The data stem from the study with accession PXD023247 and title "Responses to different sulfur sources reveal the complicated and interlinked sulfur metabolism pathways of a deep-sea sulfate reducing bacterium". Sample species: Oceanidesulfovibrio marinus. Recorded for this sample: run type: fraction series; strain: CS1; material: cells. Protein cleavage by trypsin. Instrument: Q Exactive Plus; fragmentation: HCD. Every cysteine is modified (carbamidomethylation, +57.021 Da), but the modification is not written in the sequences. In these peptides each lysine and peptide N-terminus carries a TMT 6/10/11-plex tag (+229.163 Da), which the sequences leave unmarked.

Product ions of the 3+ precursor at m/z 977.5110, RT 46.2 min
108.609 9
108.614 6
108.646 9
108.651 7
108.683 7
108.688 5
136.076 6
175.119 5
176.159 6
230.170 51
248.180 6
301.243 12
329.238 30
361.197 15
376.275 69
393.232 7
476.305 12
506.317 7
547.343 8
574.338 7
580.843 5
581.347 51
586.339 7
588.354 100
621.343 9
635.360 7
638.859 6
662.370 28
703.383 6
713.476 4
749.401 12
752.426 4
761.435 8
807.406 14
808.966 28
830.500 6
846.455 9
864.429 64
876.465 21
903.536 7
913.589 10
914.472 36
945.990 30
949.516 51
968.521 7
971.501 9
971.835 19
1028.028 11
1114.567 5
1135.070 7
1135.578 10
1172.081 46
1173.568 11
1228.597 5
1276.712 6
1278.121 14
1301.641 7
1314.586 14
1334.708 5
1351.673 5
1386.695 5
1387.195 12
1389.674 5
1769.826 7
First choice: VFADVDCYDLNIDTKDPDK [99%]
Modifications: only the fixed ones | Molecular formula: C121[13C]12H207N26[15N]3O42S | Error: +4.2 ppm | Cleavages seen: 13 of 18 | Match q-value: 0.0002 | Neutral mass: 2929.511 Da | Order not shown by the fragments: C7-D9, N11-I12, T14-K15, P17-D18
Peak annotations:
136.076 → immonium Y
230.170 → whole tag
301.243 → a1
329.238 → b1
376.275 → y1
476.305 → b2
547.343 → b3
574.338 → DTK internal
581.347 → y6(2+)
588.354 → y3
638.859 → y7(2+)
662.370 → b4
703.383 → y4
752.426 → y9(2+)
761.435 → b5
808.966 → y10(2+)
876.465 → b6
971.501 → precursor-18(3+)
971.835 → precursor-17(3+)
1028.028 → y13(2+)
1114.567 → b15(2+)
1135.070 → y15(2+)
1135.578 → y15(2+) M+1
1172.081 → b16(2+)
1276.712 → y7
1278.121 → b18(2+)
1301.641 → y18(2+)
1314.586 → b9
1769.826 → b13